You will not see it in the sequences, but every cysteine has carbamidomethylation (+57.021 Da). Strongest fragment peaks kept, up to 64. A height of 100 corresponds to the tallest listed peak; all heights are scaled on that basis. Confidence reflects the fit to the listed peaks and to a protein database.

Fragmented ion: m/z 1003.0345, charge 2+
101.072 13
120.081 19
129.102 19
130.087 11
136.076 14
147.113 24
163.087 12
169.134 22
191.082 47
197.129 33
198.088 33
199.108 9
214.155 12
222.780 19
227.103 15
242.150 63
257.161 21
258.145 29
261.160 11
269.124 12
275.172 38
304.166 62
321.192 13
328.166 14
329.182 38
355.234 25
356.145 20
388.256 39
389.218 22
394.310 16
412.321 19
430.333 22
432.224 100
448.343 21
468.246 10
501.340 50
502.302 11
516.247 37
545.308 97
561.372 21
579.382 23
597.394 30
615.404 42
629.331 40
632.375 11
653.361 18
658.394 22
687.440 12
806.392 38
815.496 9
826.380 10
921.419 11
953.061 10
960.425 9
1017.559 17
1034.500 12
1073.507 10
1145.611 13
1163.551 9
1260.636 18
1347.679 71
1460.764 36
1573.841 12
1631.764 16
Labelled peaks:
  101.072 immonium Q
  120.081 immonium F
  129.102 y1-H2O
  130.087 y1-NH3
  147.113 y1
  163.087 a1
  191.082 b1
  214.155 internal-IQ-CO
  242.150 internal-IQ
  257.161 y2-H2O
  258.145 y2-NH3
  275.172 y2
  304.166 b2
  355.234 internal-IQL
  388.256 y3
  432.224 b3
  501.340 y4
  545.308 b4
  658.394 b5
  687.440 y6
  815.496 y7
  1017.559 y9
  1145.611 y10
  1260.636 y11
  1347.679 y12
  1460.764 y13
  1573.841 y14
Shortlist: {"(+43.01)-FIQLLSDQSDQSVLIQK": "very strong"}
Mods: carbamylation on the N-terminus; Formula: C88H145N23O30; Monoisotopic mass: 2004.0528 Da; Explained intensity: 55%; Species: Homo sapiens; Order not shown by the fragments: S9-D10, S12-V13

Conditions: The origin of the sample is Homo sapiens. Recorded for this sample: material: bladder tissue; method: LC-MS/MS, Q Exactive HF. Peptides were produced with trypsin as the protease. Fragmentation method: HCD.